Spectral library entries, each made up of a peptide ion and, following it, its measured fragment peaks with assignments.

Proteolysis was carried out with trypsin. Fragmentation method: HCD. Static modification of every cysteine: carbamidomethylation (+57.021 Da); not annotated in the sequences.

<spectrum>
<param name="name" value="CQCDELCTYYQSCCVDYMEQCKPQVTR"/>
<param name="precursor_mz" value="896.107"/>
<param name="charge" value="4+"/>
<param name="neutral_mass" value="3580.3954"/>
<mz>168.065 175.119 178.064 181.097 204.086 226.119 227.742 232.111 237.124 248.069 272.070 274.092 276.166 289.096 292.129 299.139 317.091 321.068 366.140 375.133 403.644 405.107 438.155 479.672 483.659 488.678 564.153 600.345 606.709 615.712 693.196 697.247 720.342 728.443 730.313 777.855 784.665 804.794 806.281 827.389 869.102 869.352 888.472 891.601 891.854 892.103 907.404 966.305 987.419 1016.530 1030.935 1049.343 1067.356 1086.454 1094.964 1145.573 1158.978 1176.496 1230.418 1258.023 1258.527 1276.614 1439.677 1554.701</mz>
<ab>11 15 18 14 30 8 93 9 15 9 9 10 14 23 26 13 10 9 8 15 17 13 14 20 9 22 16 80 35 11 48 10 15 14 9 21 22 14 31 16 12 12 18 14 31 37 25 11 36 19 100 20 29 26 58 25 9 67 28 10 17 21 19 22</ab>
<assignment>"" "y1" "" "" "" "int. PQ" "" "" "" "int. SC" "b2-NH3" "" "y2" "b2" "int. YQ" "" "" "int. CC" "" "int. CVD" "" "int. CDE" "" "" "" "" "b4" "y5" "" "" "b5" "" "y11^2" "y6" "y17^3" "y12^2" "y18^3" "" "b6" "y13^2" "" "" "y7" "p-H2O^4" "p-NH3^4" "p-NH3^4 M+1" "y14^2" "b7" "y15^2" "y8" "y16^2" "b8-H2O" "b8" "y17-NH3^2" "y17^2" "y9" "" "y18^2" "b9" "y19^2" "y19^2 M+1" "y10" "y11" "y12"</assignment>
</spectrum>
Confidence: 0.99